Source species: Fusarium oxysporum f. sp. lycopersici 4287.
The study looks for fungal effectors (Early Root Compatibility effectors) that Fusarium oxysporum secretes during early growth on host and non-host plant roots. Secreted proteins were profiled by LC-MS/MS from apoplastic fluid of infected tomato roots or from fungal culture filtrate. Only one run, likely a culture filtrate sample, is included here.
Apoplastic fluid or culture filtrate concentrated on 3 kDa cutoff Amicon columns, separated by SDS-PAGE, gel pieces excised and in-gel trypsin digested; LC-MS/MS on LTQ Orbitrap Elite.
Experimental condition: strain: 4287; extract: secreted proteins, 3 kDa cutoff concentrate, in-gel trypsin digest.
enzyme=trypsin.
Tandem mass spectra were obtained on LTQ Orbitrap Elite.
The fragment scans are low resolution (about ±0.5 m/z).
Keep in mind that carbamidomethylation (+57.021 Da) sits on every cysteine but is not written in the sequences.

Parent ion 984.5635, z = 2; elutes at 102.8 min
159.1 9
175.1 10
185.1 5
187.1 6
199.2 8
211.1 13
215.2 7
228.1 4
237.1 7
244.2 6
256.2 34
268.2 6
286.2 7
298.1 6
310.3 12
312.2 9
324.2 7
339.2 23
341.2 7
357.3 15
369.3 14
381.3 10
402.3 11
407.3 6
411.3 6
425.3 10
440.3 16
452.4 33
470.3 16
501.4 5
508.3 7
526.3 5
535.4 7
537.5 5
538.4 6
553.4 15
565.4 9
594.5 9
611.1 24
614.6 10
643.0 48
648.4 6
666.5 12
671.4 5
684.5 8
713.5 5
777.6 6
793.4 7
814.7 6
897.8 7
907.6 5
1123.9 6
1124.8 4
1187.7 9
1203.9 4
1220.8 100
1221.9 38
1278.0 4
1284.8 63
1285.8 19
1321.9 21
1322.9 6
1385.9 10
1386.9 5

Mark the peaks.
1284.8 y12+ | 643.0 y12++ | 256.2 b3+ | 452.4 b5-H2O+ | 1285.8 y12+ M+1 | 470.3 b5+ | 369.3 b4+ | 666.5 b7-H2O+ | 402.3 y4+ | 1385.9 y13+ | 614.6 y6+ | 175.1 y1+ | 565.4 b6-H2O+ | 594.5 y11++ | 1187.7 y11+ | 684.5 b7+ | 341.2 a4+ | 814.7 y8+ | 713.5 y7+ | 501.4 y5+ | 1386.9 y13+ M+1 | 228.1 a3+

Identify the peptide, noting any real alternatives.
AALLTLTPPEM(ox)TVLVGGLR [0.99]

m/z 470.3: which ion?
The ion observed at m/z 470.3 is b5+. It represents the first 5 residues (AALLT), charge 1+.

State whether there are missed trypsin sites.
No.

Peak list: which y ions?
y1, y4, y5, y6, y7, y8, y11, y12 and y13.

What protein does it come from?
Catalase-peroxidase (FOXG_17180, A0A0J9WCD4), residues 460 to 478 (other genes whose proteins hold it: 2).